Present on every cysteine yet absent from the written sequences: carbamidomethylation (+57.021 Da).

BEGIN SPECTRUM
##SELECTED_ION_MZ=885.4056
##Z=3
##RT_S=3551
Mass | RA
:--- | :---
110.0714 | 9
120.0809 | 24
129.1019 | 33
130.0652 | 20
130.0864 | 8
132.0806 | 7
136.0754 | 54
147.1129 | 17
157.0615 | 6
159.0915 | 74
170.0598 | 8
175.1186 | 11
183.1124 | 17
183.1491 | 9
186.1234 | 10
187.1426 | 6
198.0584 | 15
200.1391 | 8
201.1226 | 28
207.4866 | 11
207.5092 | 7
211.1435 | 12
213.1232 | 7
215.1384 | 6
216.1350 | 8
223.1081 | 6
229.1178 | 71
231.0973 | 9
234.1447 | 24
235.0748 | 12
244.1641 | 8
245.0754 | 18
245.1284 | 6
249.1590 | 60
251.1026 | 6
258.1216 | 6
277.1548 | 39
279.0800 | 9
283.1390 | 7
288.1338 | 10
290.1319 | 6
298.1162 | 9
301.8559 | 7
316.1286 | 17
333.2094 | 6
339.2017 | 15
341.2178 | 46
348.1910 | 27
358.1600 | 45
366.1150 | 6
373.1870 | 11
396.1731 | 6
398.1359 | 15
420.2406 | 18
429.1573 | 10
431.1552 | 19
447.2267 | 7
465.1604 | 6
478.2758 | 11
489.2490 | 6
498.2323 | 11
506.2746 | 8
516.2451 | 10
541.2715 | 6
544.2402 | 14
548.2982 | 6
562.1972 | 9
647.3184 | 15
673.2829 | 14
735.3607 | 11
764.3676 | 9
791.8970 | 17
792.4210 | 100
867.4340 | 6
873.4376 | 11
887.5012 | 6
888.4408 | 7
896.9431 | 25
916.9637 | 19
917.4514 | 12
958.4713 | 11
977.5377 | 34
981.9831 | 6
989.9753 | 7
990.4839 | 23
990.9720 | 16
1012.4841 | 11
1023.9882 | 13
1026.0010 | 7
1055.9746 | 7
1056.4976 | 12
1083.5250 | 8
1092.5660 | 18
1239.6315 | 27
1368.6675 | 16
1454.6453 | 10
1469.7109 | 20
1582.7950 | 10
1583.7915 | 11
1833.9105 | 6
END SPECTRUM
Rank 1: IDEWMM(+15.99)SYLTEFDGKPFQSVSK
How sure: fair, 80%
Other candidates: IDEWM(+15.99)MSYLTEFDGKPFQSVSK (speculative, 10%)
The fragments leave the site open.
Fragment annotation, taking the likeliest candidate: 120.0809 [imm F] | 129.1019 [y1-H2O] | 130.0864 [y1-NH3] | 136.0754 [imm Y] | 147.1129 [y1] | 159.0915 [imm W] | 186.1234 [internal GK] | 187.1426 [internal LT-CO] | 201.1226 [a2] | 215.1384 [internal LT] | 216.1350 [y2-H2O] | 223.1081 [internal SY-CO] | 229.1178 [b2] | 231.0973 [internal TE] | 234.1447 [y2] | 235.0748 [internal M(+15.99)S] | 245.0754 [internal DE] | 245.1284 [internal PF] | 249.1590 [internal YL-CO] | 251.1026 [internal SY] | 277.1548 [internal YL] | 279.0800 [internal MM(+15.99)] | 288.1338 [internal EW-CO] | 298.1162 [internal EW-H2O] | 316.1286 [internal EW] | 333.2094 [y3] | 348.1910 [y6^2] | 358.1600 [b3] | 366.1150 [internal MM(+15.99)S] | 373.1870 [internal PFQ] | 398.1359 [internal M(+15.99)SY] | 420.2406 [y4] | 431.1552 [internal DEW] | 465.1604 [internal WMM(+15.99)] | 516.2451 [a4] | 544.2402 [b4] | 548.2982 [y5] | 562.1972 [internal DEWM] | 735.3607 [y13^2] | 791.8970 [y14^2] | 792.4210 [y7] | 873.4376 [y15^2] | 916.9637 [y16^2] | 958.4713 [y17-CH4SO^2] | 977.5377 [y9] | 990.4839 [y17^2] | 1023.9882 [y18-CH4SO^2] | 1055.9746 [y18^2] | 1092.5660 [y10] | 1239.6315 [y11] | 1368.6675 [y12] | 1469.7109 [y13] | 1582.7950 [y14] | 1583.7915 [y14 isotope]

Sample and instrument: Digest: trypsin. Which instrument and fragmentation? Q Exactive and HCD.